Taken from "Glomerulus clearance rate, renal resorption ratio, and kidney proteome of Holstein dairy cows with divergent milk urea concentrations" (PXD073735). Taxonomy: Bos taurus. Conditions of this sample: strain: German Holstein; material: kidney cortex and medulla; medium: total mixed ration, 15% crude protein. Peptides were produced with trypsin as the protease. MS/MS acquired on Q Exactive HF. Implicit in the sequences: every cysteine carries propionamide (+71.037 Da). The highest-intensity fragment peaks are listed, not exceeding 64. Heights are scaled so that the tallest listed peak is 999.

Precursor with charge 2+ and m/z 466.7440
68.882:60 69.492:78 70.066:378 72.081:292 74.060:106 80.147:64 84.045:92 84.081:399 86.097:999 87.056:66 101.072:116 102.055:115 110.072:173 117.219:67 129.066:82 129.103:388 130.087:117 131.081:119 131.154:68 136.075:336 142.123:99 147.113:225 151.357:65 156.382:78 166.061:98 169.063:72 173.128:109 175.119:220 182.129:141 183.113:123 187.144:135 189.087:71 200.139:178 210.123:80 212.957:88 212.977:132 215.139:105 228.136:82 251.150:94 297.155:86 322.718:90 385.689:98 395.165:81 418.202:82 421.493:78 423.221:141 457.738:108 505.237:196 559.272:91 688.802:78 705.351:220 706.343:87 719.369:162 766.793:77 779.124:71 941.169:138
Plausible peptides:
1. QVSLSENR: 0.95
Chemical formula: C37H65N13O15 | Mass error: +1.2 ppm | Share of listed intensity explained: 36% | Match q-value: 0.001 | Source protein: Peptide-N(4)-(N-acetyl-beta-glucosaminyl)asparagine amidase (NGLY1, E1BKB2) | Organism: Bos taurus | Residues the ladder does not order: Q1-V2, S3-L4, E6-N7
Assigned peaks: imm(V) = 72.081; imm(E-H2O) = 84.045; imm(L/I) = 86.097; imm(N) = 87.056; a1+ = 101.072; imm(E) = 102.055; y1+ = 175.119; a2+ = 200.139; b2-H2O+ = 210.123; b2+ = 228.136; b3-H2O+ = 297.155; y3+ = 418.202; precursor-H2O++ = 457.738; y4+ = 505.237; y6+ = 705.351